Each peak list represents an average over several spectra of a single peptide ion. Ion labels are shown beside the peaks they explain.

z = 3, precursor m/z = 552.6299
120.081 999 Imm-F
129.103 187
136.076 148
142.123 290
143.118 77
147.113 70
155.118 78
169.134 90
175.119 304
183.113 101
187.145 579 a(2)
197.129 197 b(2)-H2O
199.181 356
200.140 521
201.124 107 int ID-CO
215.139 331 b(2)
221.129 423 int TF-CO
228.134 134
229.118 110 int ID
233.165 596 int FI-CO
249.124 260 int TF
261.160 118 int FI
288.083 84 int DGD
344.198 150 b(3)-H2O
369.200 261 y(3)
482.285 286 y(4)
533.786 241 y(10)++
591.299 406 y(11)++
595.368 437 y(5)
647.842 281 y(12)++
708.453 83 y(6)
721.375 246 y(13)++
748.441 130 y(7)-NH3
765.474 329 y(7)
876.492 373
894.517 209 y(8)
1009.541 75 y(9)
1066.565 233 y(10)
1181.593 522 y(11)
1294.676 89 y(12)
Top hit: ITFIDGDEGILLHRG
Probability correct: 99%
Mods: none
Matched intensity: 74%
Backbone bonds with an ion: 11 of 14
Protein match: Citrate synthase (gltA, P0ABH7)
Residues: 57-71
Taxon: Escherichia coli
Order not fixed by the main ion series: I1-T2, H13-G15

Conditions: The sample comes from Escherichia coli. Which fragmentation method? HCD.